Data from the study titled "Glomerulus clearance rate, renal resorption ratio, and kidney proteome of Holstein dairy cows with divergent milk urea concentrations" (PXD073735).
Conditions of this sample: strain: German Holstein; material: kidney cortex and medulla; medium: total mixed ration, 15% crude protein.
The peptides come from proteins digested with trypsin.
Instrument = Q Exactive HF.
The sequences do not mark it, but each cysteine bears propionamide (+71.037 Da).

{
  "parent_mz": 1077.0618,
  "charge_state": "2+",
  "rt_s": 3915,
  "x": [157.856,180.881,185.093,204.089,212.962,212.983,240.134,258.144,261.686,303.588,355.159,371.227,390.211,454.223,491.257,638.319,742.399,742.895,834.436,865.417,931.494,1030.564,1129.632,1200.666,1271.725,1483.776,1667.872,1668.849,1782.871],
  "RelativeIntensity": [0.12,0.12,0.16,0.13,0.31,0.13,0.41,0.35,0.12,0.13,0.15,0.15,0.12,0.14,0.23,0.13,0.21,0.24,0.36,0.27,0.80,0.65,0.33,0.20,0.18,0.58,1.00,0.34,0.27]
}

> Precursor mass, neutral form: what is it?
2152.109 Da, found by subtracting 1.00728 from the m/z and multiplying the difference by 2.

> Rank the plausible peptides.
GSILDPSPDAAVVGGNVLTSQR [0.99]

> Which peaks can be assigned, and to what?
{"185.093": "internal PS", "240.134": "b3-H2O", "258.144": "b3", "355.159": "internal PDAA", "371.227": "b4", "390.211": "y3", "491.257": "y4", "742.399": "y15(2+)", "742.895": "y15(2+) M+1", "834.436": "y17(2+)", "931.494": "y9", "1030.564": "y10", "1129.632": "y11", "1200.666": "y12", "1483.776": "y15", "1667.872": "y17"}

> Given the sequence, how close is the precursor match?
Compared with the calculated m/z (1077.0635), the error amounts to -1.6 ppm.

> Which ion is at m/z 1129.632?
The ion at m/z 1129.632 is y11, corresponding to the last 11 residues (VVGGNVLTSQR), charge 1+.